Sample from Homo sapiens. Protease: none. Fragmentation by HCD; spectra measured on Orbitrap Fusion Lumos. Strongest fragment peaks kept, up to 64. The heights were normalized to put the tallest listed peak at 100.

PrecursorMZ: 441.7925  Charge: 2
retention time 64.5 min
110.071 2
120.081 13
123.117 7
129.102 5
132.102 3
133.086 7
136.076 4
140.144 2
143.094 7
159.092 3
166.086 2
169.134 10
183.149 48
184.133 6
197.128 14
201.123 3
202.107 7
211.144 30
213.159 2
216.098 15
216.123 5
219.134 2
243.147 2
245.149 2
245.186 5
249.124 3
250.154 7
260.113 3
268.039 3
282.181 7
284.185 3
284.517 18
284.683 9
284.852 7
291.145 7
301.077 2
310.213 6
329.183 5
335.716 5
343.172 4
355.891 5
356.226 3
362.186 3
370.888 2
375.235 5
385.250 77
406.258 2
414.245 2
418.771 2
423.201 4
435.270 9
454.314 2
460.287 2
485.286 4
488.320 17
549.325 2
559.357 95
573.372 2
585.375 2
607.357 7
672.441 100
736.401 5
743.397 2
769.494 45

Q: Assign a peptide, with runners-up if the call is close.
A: LPLALRTV
Estimated confidence: 99%

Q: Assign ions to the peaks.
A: 672.441 [y6], 559.357 [y5], 385.250 [y7^2+], 183.149 [a2], 769.494 [y7], 211.144 [b2], 488.320 [y4], 282.181 [internal PLA], 375.235 [y3], 201.123 [y2-H2O], 454.314 [internal LALR], 219.134 [y2]

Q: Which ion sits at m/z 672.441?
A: mz=672.441; ion=y6; description=the last 6 residues (LALRTV), charge 1+

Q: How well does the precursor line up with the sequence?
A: The theoretical value, m/z 441.7922, yields a relative error of +0.7 ppm.

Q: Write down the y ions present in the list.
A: y2, y3, y4, y5, y6 and y7.

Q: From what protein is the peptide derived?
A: AP-5 complex subunit zeta-1 (AP5Z1, O43299), residues 787 to 794.